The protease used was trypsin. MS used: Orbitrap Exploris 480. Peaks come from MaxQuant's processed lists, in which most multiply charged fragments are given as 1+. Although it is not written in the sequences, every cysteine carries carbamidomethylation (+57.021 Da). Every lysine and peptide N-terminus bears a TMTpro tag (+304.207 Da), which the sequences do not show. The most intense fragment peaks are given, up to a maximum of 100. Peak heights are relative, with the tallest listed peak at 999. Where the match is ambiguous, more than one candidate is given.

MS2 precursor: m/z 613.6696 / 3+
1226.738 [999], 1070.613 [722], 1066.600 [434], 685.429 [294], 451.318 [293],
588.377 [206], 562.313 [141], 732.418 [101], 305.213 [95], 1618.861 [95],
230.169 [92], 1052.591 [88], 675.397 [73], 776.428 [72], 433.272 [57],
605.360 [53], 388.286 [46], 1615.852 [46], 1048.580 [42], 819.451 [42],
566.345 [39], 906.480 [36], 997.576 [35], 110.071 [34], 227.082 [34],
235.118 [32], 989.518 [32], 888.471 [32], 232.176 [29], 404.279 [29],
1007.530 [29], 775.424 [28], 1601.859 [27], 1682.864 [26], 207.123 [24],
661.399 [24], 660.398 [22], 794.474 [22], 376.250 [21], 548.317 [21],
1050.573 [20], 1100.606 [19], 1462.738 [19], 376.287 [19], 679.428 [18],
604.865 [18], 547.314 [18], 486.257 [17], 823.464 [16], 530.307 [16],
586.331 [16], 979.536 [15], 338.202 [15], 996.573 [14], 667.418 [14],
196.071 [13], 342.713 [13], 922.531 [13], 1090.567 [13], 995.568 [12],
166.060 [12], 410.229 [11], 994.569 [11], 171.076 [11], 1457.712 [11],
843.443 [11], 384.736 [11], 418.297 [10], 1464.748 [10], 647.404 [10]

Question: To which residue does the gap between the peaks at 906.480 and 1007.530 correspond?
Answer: The residue matching the gap of 101.050 is threonine (T), residue mass 101.048.

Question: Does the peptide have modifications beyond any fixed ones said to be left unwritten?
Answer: Yes; oxidation on M9.

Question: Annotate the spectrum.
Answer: 451.318 is y1 +K, 588.377 is y2 +H, 685.429 is y3 +P, 376.250 is b1 +A, 433.272 is b2 +G, 562.313 is b3 +E, 675.397 is b4 +I, 732.418 is b5 +G, 819.451 is b6 +S, 906.480 is b7 +S, 1007.530 is b8 +T, 667.418 is y3-H2O, 888.471 is b7-H2O, 989.518 is b8-H2O, 1090.567 is b9-CH4SO, 647.404 is a4, 979.536 is a8, 110.071 is Imm-H, 305.213 is tag ion

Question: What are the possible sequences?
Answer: AGEIGSSTM[Oxidation]PHK
Chance of being right: 0.99

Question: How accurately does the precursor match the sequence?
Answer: The calculated value is m/z 613.6691, and the resulting error is +0.9 ppm.

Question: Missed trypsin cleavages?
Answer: No.

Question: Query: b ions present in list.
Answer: b1, b2, b3, b4, b5, b6, b7 and b8.